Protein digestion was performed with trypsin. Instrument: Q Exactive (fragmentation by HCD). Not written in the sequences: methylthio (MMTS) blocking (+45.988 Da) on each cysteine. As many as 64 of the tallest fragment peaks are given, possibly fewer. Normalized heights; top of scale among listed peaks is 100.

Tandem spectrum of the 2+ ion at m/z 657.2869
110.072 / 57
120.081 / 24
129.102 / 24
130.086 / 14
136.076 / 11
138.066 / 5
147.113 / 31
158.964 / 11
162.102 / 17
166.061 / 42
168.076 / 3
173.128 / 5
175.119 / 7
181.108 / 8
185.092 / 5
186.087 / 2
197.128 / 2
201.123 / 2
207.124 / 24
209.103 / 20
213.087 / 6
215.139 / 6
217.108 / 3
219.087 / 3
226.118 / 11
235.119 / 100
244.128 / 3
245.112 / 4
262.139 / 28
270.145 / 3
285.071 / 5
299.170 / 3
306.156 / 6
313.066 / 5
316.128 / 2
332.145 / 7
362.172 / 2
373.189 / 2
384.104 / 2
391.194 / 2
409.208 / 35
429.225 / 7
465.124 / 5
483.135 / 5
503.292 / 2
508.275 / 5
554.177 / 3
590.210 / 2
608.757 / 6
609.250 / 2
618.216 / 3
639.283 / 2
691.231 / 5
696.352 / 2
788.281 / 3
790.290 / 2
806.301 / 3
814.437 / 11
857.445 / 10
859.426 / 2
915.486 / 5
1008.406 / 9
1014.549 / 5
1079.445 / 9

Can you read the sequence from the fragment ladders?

The neutral mass calculated from the precursor m/z 657.2869 and charge 2+ is 1312.559 Da.

y series read C-terminus first; origin at water plus a proton (19.018):
y1 147.113: +128.095 = K
y2 262.139: +115.026 = D
y3 409.208: +147.069 = F
y4 508.275: +99.067 = V
y6 696.352: +188.077 = possibly G + M, or S + T (order not shown)
y7 859.426: +163.074 = Y
y8 1008.406: +148.980 = C(+45.99)
y9 1079.445: +71.039 = A
MH+ minus the last y ion: 234.12 = possibly H + P (order not shown)

b ions read from the N-terminal end; the starting point is a proton (1.007):
b2 235.119: +234.112 = possibly A + Y, or F + S, or H + P (order not shown)
b3 306.156: +71.037 = A
b5 618.216: +312.060 = possibly C(+45.99) + Y (order not shown)
b7 806.301: +188.085 = possibly S + T (order not shown)

Partial sequence: [234.112 Da]ACY[188.085 Da]VFDK.

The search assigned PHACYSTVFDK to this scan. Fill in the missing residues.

234.112: PH, 234.112 by calculation
188.085: ST, 188.080 by calculation
Its calculated mass is 1312.558 Da, and the precursor gives 1312.559.

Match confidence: confident
Peak assignments: 110.072 is imm H; 120.081 is imm F; 129.102 is y1-H2O; 130.086 is y1-NH3; 136.076 is imm Y; 147.113 is y1; 173.128 is internal TV-CO; 181.108 is internal HA-CO; 201.123 is internal TV; 207.124 is a2; 209.103 is internal HA; 217.108 is b2-H2O; 235.119 is b2; 244.128 is y2-H2O; 245.112 is y2-NH3; 262.139 is y2; 285.071 is internal CY-CO; 306.156 is b3; 313.066 is internal CY; 362.172 is internal VFD; 384.104 is internal ACY; 391.194 is y3-H2O; 409.208 is y3; 508.275 is y4; 608.757 is y10 2+; 618.216 is b5; 696.352 is y6; 788.281 is b7-H2O; 806.301 is b7; 859.426 is y7; 1008.406 is y8; 1079.445 is y9